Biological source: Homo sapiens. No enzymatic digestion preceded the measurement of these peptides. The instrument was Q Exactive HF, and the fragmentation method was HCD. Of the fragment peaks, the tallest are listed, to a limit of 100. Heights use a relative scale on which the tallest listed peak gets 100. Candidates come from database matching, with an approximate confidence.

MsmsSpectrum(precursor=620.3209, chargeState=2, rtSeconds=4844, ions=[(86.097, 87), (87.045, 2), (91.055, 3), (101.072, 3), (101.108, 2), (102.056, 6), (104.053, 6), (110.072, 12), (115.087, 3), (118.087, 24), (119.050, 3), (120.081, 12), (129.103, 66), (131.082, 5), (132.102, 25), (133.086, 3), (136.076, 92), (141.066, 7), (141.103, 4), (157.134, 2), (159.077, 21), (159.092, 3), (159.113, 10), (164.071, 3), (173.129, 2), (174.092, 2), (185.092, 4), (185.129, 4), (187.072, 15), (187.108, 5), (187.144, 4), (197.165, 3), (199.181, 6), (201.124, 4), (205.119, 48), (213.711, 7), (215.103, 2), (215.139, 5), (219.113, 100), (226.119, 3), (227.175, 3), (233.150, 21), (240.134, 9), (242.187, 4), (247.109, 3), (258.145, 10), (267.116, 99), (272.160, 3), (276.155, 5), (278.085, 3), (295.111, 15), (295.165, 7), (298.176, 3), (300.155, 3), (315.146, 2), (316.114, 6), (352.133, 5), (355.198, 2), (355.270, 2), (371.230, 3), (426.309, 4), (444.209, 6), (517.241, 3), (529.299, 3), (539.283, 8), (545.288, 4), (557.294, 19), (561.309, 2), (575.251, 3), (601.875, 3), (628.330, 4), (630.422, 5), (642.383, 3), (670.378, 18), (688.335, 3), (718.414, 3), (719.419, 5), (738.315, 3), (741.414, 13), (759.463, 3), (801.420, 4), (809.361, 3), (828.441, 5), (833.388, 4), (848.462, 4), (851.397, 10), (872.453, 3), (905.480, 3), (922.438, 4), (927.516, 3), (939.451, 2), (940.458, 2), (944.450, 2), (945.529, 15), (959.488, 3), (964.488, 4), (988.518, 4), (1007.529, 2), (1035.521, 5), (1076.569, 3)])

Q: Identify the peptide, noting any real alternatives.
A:
1. YMGEEKLIASV (almost certain)

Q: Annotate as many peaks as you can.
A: 267.116 -> a2, 136.076 -> immonium Y, 86.097 -> immonium L/I, 205.119 -> y2, 118.087 -> y1, 159.077 -> int(AS), 295.111 -> b2, 187.072 -> int(GE), 945.529 -> y9, 851.397 -> b7, 258.145 -> y3-18, 141.066 -> int(AS-18), 104.053 -> immonium M, 102.056 -> immonium E, 444.209 -> int(GEEK), 316.114 -> int(GEE), 199.181 -> int(LI-28), 131.082 -> int(AS-28), 352.133 -> b3, 187.108 -> y2-18, 276.155 -> y3, 630.422 -> y6, 1035.521 -> b9, 964.488 -> b8, 185.129 -> int(IA), 426.309 -> int(KLIA), 833.388 -> b7-18, 242.187 -> int(KL), 371.230 -> y4-18, 759.463 -> y7, 927.516 -> y9-18, 738.315 -> b6, 227.175 -> int(LI), 1076.569 -> y10, 272.160 -> int(IAS), 1007.529 -> a9, 157.134 -> int(IA-28), 101.108 -> immonium K, 355.270 -> int(KLI)